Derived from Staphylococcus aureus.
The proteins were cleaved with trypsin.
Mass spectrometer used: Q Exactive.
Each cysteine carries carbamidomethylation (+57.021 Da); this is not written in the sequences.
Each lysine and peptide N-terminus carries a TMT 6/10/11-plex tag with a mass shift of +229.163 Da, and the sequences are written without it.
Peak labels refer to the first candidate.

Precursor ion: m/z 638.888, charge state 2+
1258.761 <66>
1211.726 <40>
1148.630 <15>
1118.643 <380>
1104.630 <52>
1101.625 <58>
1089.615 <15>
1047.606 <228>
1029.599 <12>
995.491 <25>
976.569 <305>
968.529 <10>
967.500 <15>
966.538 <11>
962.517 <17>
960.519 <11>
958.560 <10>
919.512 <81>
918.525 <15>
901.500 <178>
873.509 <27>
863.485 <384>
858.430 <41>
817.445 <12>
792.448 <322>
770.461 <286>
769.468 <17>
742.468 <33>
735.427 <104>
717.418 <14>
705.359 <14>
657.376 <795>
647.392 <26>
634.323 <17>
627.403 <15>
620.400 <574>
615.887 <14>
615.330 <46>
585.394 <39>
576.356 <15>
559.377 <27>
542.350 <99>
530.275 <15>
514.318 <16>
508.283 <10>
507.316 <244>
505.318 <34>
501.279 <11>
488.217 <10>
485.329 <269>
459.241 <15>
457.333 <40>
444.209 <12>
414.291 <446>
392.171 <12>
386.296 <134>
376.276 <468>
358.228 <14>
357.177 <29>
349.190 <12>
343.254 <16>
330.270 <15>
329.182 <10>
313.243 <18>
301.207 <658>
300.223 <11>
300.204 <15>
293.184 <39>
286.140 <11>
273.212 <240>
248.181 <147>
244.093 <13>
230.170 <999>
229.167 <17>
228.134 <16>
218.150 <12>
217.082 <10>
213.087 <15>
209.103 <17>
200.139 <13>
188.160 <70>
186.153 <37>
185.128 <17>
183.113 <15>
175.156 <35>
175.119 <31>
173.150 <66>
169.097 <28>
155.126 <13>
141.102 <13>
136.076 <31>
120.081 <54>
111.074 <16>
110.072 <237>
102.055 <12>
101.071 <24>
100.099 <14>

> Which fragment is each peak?
230.17 (tag ion), 657.38 (b5), 301.21 (b1), 620.40 (y3), 376.28 (y1), 414.29 (b2), 863.49 (y6), 792.45 (y5), 976.57 (y7), 770.46 (b6), 485.33 (b3), 507.32 (y2), 273.21 (a1), 901.50 (b7), 386.30 (a2), 735.43 (y4), 542.35 (b4), 457.33 (a3), 742.47 (a6), 357.18 (int(LAGD)), 873.51 (a7), 185.13 (int(LA)), 717.42 (y4-18), 244.09 (int(AGD)), 286.14 (int(GDL)), 958.56 (y7-18)

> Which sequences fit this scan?
ALAGDLMK
Chance of being right: 99%

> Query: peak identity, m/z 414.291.
m/z 414.291 corresponds to b2, i.e. the first 2 residues (AL), charge 1+.

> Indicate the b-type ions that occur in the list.
b1, b2, b3, b4, b5, b6 and b7.